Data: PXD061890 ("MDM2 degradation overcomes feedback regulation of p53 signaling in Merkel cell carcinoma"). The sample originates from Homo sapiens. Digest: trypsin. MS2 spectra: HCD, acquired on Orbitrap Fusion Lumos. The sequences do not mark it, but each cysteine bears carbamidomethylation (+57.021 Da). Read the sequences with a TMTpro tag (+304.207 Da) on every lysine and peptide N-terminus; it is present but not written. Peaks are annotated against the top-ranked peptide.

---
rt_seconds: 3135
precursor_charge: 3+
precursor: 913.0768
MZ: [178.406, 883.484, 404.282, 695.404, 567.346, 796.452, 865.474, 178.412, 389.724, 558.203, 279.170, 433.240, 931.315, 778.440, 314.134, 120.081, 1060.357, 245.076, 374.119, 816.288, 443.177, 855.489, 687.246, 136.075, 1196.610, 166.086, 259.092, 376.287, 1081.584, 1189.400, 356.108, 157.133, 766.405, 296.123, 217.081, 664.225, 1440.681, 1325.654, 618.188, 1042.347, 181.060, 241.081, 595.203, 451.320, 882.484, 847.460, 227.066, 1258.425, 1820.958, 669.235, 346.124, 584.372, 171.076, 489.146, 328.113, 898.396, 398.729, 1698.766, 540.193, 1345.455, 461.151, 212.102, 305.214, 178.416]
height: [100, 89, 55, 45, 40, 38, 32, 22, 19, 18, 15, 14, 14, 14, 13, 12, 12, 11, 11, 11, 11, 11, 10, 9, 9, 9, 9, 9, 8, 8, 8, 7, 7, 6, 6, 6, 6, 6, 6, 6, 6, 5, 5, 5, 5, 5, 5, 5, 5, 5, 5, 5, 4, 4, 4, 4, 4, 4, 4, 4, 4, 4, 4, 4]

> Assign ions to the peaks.
166.086 -> y(1) +F, 279.170 -> y(2) +L, 404.282 -> b(1) +V, 567.346 -> b(2) +Y, 695.404 -> b(3) +Q, 796.452 -> b(4) +T, 883.484 -> b(5) +S, 1081.584 -> b(7) +PT, 1196.610 -> b(8) +D, 1325.654 -> b(9) +E, 1440.681 -> b(10) +D, 1698.766 -> b(12) +EE, 778.440 -> b(4)-H2O, 865.474 -> b(5)-H2O, 376.287 -> a(1), 855.489 -> a(5), 217.081 -> internal-TD, 227.066 -> internal-DE-H2O, 241.081 -> internal-EE-H2O, 245.076 -> internal-DE, 259.092 -> internal-EE, 296.123 -> internal-PTD-H2O, 314.134 -> internal-PTD, 328.113 -> internal-TDE-H2O, 346.124 -> internal-TDE, 356.108 -> internal-EDE-H2O, 374.119 -> internal-EDE, 443.177 -> internal-PTDE, 461.151 -> internal-TDED, 489.146 -> internal-DEDE, 558.203 -> internal-PTDED, 687.246 -> internal-PTDEDE, 120.081 -> F immonium, 136.075 -> Y immonium, 305.214 -> intact tag

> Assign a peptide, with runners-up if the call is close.
1. VYQTSPTDEDEEDEESSAAALF [99%]